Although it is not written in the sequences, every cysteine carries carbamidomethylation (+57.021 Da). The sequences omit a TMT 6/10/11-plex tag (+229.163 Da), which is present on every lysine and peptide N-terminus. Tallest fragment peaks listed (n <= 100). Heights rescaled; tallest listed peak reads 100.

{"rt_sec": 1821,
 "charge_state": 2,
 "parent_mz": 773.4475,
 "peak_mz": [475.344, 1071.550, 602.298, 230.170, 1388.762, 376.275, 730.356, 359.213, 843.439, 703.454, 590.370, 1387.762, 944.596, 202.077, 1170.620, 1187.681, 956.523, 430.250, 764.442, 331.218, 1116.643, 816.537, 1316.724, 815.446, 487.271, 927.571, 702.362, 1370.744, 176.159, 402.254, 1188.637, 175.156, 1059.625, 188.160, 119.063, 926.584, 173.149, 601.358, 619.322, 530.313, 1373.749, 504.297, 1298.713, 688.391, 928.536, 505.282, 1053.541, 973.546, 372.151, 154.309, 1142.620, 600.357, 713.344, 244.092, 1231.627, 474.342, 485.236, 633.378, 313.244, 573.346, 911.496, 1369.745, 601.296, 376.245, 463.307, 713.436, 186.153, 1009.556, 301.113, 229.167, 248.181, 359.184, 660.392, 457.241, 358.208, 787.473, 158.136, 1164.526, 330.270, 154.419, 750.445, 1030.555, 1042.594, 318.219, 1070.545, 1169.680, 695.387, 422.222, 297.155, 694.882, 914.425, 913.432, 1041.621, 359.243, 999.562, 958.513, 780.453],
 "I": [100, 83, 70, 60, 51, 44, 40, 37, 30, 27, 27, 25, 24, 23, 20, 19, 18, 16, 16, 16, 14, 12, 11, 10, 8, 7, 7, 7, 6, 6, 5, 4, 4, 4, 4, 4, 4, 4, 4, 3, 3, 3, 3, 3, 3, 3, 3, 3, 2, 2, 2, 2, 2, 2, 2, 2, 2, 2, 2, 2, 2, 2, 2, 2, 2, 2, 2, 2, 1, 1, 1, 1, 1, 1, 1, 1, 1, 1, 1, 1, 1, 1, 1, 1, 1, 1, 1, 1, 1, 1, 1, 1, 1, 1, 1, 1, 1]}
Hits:
#1 EAGDQILDVK | very strong
Formula: C62[13C]8H118N14[15N]2O22 | Calculated monoisotopic mass: 1544.8816 Da
Marked peaks: 376.275 = y(1), 475.344 = y(2), 590.370 = y(3), 703.454 = y(4), 816.537 = y(5), 944.596 = y(6), 1059.625 = y(7), 530.313 = y(7)(2+), 1116.643 = y(8), 1187.681 = y(9), 359.213 = b(1), 430.250 = b(2), 487.271 = b(3), 602.298 = b(4), 730.356 = b(5), 843.439 = b(6), 956.523 = b(7), 1071.550 = b(8), 1170.620 = b(9), 573.346 = y(3)-NH3, 926.584 = y(6)-H2O, 927.571 = y(6)-NH3, 1041.621 = y(7)-H2O, 1042.594 = y(7)-NH3, 1169.680 = y(9)-H2O, 1053.541 = b(8)-H2O, 331.218 = a(1), 402.254 = a(2), 702.362 = a(5), 815.446 = a(6), 1142.620 = a(9), 764.442 = p-H2O(2+), 244.092 = internal DQ, 301.113 = internal GDQ, 372.151 = internal AGDQ, 230.170 = cleaved tag

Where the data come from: Sample species: Chryseobacterium sp. P567. Sample conditions: strain: WX1; material: cells; time: 24 h; medium: doxycycline degradation medium. Protein digestion was performed with trypsin. Instrument: Orbitrap Exploris 480; fragmentation: HCD.